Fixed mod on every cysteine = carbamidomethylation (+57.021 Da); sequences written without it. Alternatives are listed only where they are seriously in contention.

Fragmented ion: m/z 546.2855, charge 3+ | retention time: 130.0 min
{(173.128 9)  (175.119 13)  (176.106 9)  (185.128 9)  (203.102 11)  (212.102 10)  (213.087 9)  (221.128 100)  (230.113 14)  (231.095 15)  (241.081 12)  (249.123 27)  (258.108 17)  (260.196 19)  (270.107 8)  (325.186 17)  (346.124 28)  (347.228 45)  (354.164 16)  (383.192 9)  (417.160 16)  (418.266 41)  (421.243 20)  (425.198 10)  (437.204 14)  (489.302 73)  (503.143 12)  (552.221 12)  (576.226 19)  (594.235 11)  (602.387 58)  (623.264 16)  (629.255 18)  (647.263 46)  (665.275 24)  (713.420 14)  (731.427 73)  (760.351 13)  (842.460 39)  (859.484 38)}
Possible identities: {"TFTEDALQELAASIK": "secure"}
Formula: C72H117N17O26
Error: -0.5 ppm
Share of listed intensity explained: 82%
Bond coverage: 10 of 14
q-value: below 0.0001
Organism: Ruegeria pomeroyi
Residues the ladder does not order: T1-F2, T3-D5, I14-K15
Identified fragments: 260.196 is y2, 347.228 is y3, 418.266 is y4, 489.302 is y5, 602.387 is y6, 731.427 is y7, 859.484 is y8, 249.123 is b2, 594.235 is b5, 665.275 is b6, 713.420 is y7-H2O, 842.460 is y8-NH3, 421.243 is y8-H2O 2+, 576.226 is b5-H2O, 647.263 is b6-H2O, 760.351 is b7-H2O, 221.128 is a2, 185.128 is AL internal, 203.102 is TE-CO internal, 212.102 is AAS-H2O internal, 213.087 is TE-H2O internal, 230.113 is AAS internal, 231.095 is TE internal, 258.108 is QE internal, 346.124 is TED internal, 417.160 is TEDA internal

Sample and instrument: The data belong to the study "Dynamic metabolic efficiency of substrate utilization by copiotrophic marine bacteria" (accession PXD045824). Organisms in this study: Alteromonas macleodii and Ruegeria pomeroyi DSS-3. Sample conditions: strain: DSS-3; material: cells; medium: acetate. The proteins underwent trypsin digestion. Recorded on Orbitrap Fusion.